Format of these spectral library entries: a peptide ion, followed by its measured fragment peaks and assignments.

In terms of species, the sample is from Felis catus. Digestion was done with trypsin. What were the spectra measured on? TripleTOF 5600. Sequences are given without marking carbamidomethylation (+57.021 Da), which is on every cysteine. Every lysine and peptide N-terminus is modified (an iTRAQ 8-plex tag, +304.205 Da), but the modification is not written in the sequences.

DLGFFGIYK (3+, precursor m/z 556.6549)
    103.054:6%
    129.104:8%
    136.077:57% "imm(Y)"
    139.088:14%
    141.095:9%
    143.110:33%
    143.124:7%
    145.102:10%
    145.111:11%
    147.110:11%
    149.117:13%
    157.100:6%
    159.092:8%
    159.105:7%
    161.110:6%
    201.183:54%
    203.185:30%
    205.193:24%
    213.116:6%
    219.193:33%
    221.195:26%
    223.203:21%
    233.131:6%
    286.142:6%
    305.209:6%
    305.211:25% "tag ion"
    318.177:6%
    322.239:7%
    376.249:28%
    404.266:7%
    418.299:9%
    420.216:31%
    420.238:82% "b_1"
    421.247:7%
    451.315:91% "y_1"
    475.314:32%
    505.308:8%
    505.335:8% "a_2"
    508.324:13%
    508.340:31%
    533.299:7%
    533.320:19% "b_2"
    562.349:6% "a_3"
    590.338:100% "b_3"
    590.357:23%
    614.370:47%
    614.389:35% "y_2"
    614.393:6%
    709.404:37%
    709.433:24%
    735.341:9%
    735.360:21%
    737.388:48%
    737.423:53% "b_4"
    758.437:9%
    784.463:6%
    784.485:7% "y_4"
    834.419:17%
    856.490:10% "a_5"
    884.472:13% "b_5"
    941.478:21%
    941.492:20%
    941.510:25% "b_6"
    941.531:12%
Confidence: 99%

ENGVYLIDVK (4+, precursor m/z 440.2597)
    129.102:4%
    130.086:4%
    136.077:100% "imm(Y)"
    139.088:6%
    141.096:8%
    143.102:11%
    143.112:5%
    145.100:6%
    145.109:9%
    147.110:10%
    149.117:8%
    173.130:7%
    175.120:4%
    183.114:4%
    187.106:13%
    188.152:4%
    199.182:10%
    201.123:6%
    201.184:27%
    203.184:20%
    205.193:16%
    215.127:4%
    219.194:17%
    221.197:8%
    223.197:7%
    223.209:5%
    229.119:6%
    249.161:28%
    271.142:4%
    277.150:9%
    277.161:5%
    305.211:42% "tag ion"
    342.202:5% "int LID"
    420.236:17%
    434.236:17%
    434.258:34% "b_1"
    451.315:75% "y_1"
    452.306:3%
    533.326:10%
    548.279:3%
    548.296:13% "b_2"
    548.357:7%
    548.376:6%
    550.388:18% "y_2"
    577.329:6% "a_3"
    587.308:5% "b_3-H2O"
    605.278:4%
    605.315:82%
    605.317:4% "b_3"
    606.341:6%
    659.360:10%
    665.377:3%
    665.412:16% "y_3"
    676.368:5%
    676.394:17% "a_4"
    687.361:7% "b_4-NH3"
    704.351:8%
    704.381:41% "b_4"
    704.414:9%
    778.488:5% "y_4"
    850.407:6%
    867.436:14%
    867.463:16% "b_5"
    980.562:4%
Confidence: 99%

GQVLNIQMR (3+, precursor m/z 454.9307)
    101.072:4% "imm(Q)"
    112.088:2% "imm(R-NH3)"
    136.076:2%
    141.097:3%
    143.109:4%
    145.106:4%
    147.111:2%
    155.119:3%
    158.093:11% "y_1-NH3"
    167.083:4%
    174.070:3%
    175.120:16% "y_1"
    183.114:7%
    184.109:2%
    185.165:3%
    200.139:14% "int QV-CO"
    201.182:5%
    203.183:2%
    205.191:2%
    211.108:5%
    214.102:2%
    219.196:3%
    221.193:2%
    228.135:14% "int QV"
    242.097:2%
    242.153:3% "int IQ"
    260.108:2% "int QM"
    289.135:7% "y_2-NH3"
    296.197:3%
    305.211:17% "tag ion"
    306.159:8% "y_2"
    339.167:3%
    341.220:3% "int QVL"
    356.192:7% "int NIQ"
    361.230:3%
    362.231:48% "b_1"
    379.258:23%
    399.179:6%
    400.164:6%
    417.178:4%
    417.196:6% "y_3-NH3"
    434.218:13% "y_3"
    462.293:29% "a_2"
    489.293:5%
    490.290:100% "b_2"
    544.335:3%
    547.304:17% "y_4"
    557.281:4%
    561.362:13% "a_3"
    572.330:3% "b_3-NH3"
    589.330:5%
    589.362:27% "b_3"
    644.319:11% "y_5-NH3"
    661.347:51% "y_5"
    672.296:3%
    672.323:5%
    702.450:2% "b_4"
    757.405:6% "y_6-NH3"
    774.430:21% "y_6"
    775.419:5%
    816.470:2%
    816.497:2% "b_5"
    873.473:2%
    873.508:2% "y_7"
Confidence: 99%

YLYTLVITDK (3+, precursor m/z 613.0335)
    110.073:10%
    136.077:100% "imm(Y)"
    139.088:7%
    141.096:9%
    143.106:15%
    145.102:15%
    147.110:8%
    149.117:8%
    175.121:11%
    185.165:8%
    191.117:8%
    201.184:28%
    203.069:6%
    203.184:12%
    205.190:11%
    215.139:7%
    219.194:18%
    221.197:11%
    223.202:11%
    247.107:8%
    256.095:9%
    274.103:9%
    305.210:17% "tag ion"
    343.123:6%
    376.247:43%
    376.262:12%
    440.278:16% "y_5(2+)"
    451.320:39% "y_1"
    468.275:60% "b_1"
    475.314:25%
    527.271:12%
    552.373:7%
    566.339:19% "y_2"
    581.328:7%
    581.350:41% "b_2"
    581.371:31%
    604.359:61%
    605.343:7%
    656.323:7%
    667.363:8%
    667.384:15% "y_3"
    667.405:11%
    744.389:7%
    744.415:25% "b_3"
    767.416:28%
    769.384:14%
    769.411:14%
    780.463:10%
    780.486:10% "y_4"
    801.435:7%
    827.420:9%
    827.448:32%
    827.470:16% "b_4-H2O"
    827.494:10%
    845.443:8%
    845.467:15% "b_4"
    868.446:6%
    930.485:7%
    939.538:7%
    940.512:8%
    958.544:14% "b_5"
    958.570:7%
    1026.534:9%
    1097.570:7%
Confidence: 99%

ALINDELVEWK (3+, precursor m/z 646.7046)
    130.066:22%
    132.079:11%
    136.076:25%
    139.087:18%
    141.095:15%
    143.108:30%
    145.102:14%
    145.111:19%
    147.110:20%
    149.118:15%
    157.096:11%
    159.092:74% "imm(W)"
    175.118:20%
    201.121:15%
    201.184:83%
    203.182:32%
    205.191:38%
    219.196:48%
    221.195:24%
    223.201:20%
    229.115:14%
    255.085:13%
    257.094:26%
    270.127:10%
    305.212:36% "tag ion"
    319.187:14%
    376.236:13%
    376.248:40% "b_1"
    418.293:29%
    436.246:27%
    451.300:45%
    451.318:100% "y_1"
    452.331:10%
    461.329:10%
    489.327:44% "b_2"
    489.342:28%
    501.329:12%
    538.325:11%
    552.369:11%
    583.299:10%
    584.308:13%
    595.318:12%
    602.390:17%
    602.404:10%
    602.418:24% "b_3"
    620.362:11% "y_2-NH3"
    637.370:12%
    637.398:32% "y_2"
    716.450:10% "b_4"
    734.414:10%
    748.408:10%
    754.418:10%
    766.425:14%
    767.454:22%
    797.441:15%
    827.440:11%
    831.479:31% "b_5"
    861.417:11%
    960.472:12%
    960.510:42%
    960.544:23% "b_6"
    984.497:12%
    987.550:14%
    1073.620:10% "b_7"
Confidence: 99%

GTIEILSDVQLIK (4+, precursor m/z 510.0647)
    101.072:6%
    102.056:7%
    129.103:6%
    139.087:6%
    143.099:5%
    143.110:9%
    145.105:11%
    147.111:7%
    149.116:6%
    187.108:12%
    197.129:10%
    199.181:11% "int IL-CO"
    201.184:31%
    203.067:8% "int SD"
    203.183:13%
    205.191:15%
    214.155:5% "int QL-CO"
    215.106:6%
    215.137:13% "int TI"
    219.194:22%
    221.195:8%
    223.201:10%
    227.175:6% "int IL"
    228.134:11% "int VQ"
    242.149:5% "int QL"
    243.135:10%
    298.139:13% "int LSD-H2O"
    302.133:9% "int SDV"
    305.209:5%
    305.211:11% "tag ion"
    316.151:14% "int LSD"
    338.208:7%
    343.166:6%
    362.232:32% "b_1"
    387.225:8%
    415.219:6% "int LSDV"
    417.274:6%
    419.250:21%
    430.195:6%
    435.283:14% "a_2"
    445.270:54% "b_2-H2O"
    450.317:5%
    451.315:100% "y_1"
    452.300:9%
    463.278:71% "b_2"
    543.287:6%
    548.376:10% "a_3"
    558.349:10% "b_3-H2O"
    564.398:48% "y_2"
    576.359:48% "b_3"
    677.408:14% "a_4"
    677.481:20% "y_3"
    687.390:10% "b_4-H2O"
    704.406:5%
    705.399:82% "b_4"
    705.421:57%
    805.536:5% "y_4"
    818.460:14%
    818.493:26% "b_5"
    819.478:7%
    819.514:5%
    931.562:4% "b_6"
    1133.615:7%
    1133.645:9% "b_8"
Confidence: 99%